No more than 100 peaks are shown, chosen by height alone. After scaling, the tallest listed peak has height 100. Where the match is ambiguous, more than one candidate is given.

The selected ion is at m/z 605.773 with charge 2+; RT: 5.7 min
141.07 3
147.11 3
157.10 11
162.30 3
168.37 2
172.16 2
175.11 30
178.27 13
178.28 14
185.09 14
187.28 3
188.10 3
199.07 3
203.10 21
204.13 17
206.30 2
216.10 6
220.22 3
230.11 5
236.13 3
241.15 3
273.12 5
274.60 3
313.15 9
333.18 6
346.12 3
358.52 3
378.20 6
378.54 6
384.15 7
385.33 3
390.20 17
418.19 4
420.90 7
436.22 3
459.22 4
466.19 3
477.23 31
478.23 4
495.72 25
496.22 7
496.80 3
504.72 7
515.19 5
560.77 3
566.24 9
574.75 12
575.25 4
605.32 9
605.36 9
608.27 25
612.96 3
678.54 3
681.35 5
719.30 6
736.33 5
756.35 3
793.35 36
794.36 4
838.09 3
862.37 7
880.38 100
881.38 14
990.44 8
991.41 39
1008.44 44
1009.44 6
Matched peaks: y1+ 147.11, y2+ 204.13, y3+ 333.18, y4+ 390.20, y5+ 477.23, y6+ 608.27, y7+ 736.33, y8+ 793.35, y9+ 880.38, y10+ 1008.44, y10++ 504.72, b2+ 203.10, b4+ 418.19, y5-H2O+ 459.22, y7-NH3+ 719.30, y9-H2O+ 862.37, y10-H2O+ 990.44, y10-NH3+ 991.41, y10-H2O++ 495.72, b2-H2O+ 185.09, b3-H2O+ 313.15, a2+ 175.11, internal QS-CO 188.10, internal QS 216.10, internal TQ 230.11, internal QSG 273.12, y5+ 13C 478.23, y10-H2O++ 13C 496.22, y8+ 13C 794.36, y9+ 13C 881.38, y10+ 13C 1009.44
Call: TTQSGQMSGEGK, probability 99%
Molecular formula: C46H79N15O21S | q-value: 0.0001 | Observed mass: 1209.531 Da | Residues the ladder does not order: none

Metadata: Species in the dataset: Homo sapiens and Mus musculus. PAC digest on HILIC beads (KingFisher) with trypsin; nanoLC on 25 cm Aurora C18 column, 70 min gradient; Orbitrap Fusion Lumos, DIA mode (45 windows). Conditions of this sample: genotype: JMJD5 wild type. Peptides were produced with trypsin as the protease. Note that the data were acquired on Orbitrap Fusion Lumos with HCD fragmentation.